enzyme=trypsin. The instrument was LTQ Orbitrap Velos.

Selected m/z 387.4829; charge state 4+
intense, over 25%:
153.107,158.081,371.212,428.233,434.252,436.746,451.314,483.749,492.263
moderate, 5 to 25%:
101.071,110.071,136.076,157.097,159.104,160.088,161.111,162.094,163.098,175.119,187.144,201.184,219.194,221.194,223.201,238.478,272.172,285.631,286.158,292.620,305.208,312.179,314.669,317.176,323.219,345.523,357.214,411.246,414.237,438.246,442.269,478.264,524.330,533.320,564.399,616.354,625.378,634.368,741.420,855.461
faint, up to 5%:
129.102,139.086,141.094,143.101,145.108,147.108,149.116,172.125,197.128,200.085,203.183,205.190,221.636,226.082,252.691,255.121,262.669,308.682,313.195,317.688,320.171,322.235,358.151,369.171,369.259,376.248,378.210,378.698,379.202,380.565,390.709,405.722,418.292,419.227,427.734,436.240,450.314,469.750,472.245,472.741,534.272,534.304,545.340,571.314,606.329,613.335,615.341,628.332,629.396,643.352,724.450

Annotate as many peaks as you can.
101.071 [immonium Q], 110.071 [immonium H], 221.636 [b1^2], 286.158 [b2^2], 314.669 [b3^2], 371.212 [b4^2], 419.227 [b5-H2O^2], 428.233 [b5^2], 442.269 [b1], 451.314 [y1], 483.749 [b6-NH3^2], 492.263 [b6^2], 564.399 [y2], 571.314 [b2], 628.332 [b3], 741.420 [b4], 855.461 [b5]

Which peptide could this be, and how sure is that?
(+304.21)-HQ(+0.98)GINQLK(+304.21)
Reliability: firm, 99%

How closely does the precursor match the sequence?
Theoretical m/z 387.4845; mass error -4.1 ppm.